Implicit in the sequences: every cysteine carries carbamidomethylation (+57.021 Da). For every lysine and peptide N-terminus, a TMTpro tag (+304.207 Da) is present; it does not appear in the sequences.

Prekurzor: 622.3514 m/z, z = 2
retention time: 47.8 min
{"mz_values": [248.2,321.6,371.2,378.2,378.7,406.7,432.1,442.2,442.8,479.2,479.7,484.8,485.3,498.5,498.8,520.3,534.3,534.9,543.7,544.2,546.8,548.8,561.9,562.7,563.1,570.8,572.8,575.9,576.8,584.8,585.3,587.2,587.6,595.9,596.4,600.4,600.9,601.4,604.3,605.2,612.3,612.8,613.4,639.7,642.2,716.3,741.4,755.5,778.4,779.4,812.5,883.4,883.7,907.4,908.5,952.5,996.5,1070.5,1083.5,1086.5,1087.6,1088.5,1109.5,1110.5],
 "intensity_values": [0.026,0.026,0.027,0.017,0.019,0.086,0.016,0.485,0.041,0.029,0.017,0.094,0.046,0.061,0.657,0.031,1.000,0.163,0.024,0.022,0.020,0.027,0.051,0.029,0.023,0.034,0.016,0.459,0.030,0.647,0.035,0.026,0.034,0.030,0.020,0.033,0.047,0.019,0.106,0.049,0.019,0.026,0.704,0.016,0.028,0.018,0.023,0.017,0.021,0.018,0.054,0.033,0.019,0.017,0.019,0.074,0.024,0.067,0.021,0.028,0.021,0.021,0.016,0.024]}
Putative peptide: AVHEAALATG [95%]
Elemental formula: C48[13C]7H91N13[15N]2O17 | Monoisotopic mass: 1242.6893 Da | Error: -0.8 ppm | Explained intensity: 64% | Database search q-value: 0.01 | Order not fixed by the main ion series: A1-E4
Explained peaks:
248.2: y3+
406.7: b5++
442.2: b6++
485.3: y6-H2O+
498.8: b7++
534.3: b8++
584.8: b9++
613.4: precursor-H2O++
741.4: b4+
812.5: b5+
883.4: b6+
996.5: b7+

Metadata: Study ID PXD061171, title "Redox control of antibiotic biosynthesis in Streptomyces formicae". Species sampled: Streptomyces formicae. Experimental condition: material: whole-cell biomass; medium: SFM agar; time: 5 days growth. Digestion of the proteins employed trypsin. Mass spectrometer: Orbitrap Eclipse. Fragmentation method: CID. Fragments were measured at unit resolution, so match them within 0.5 m/z.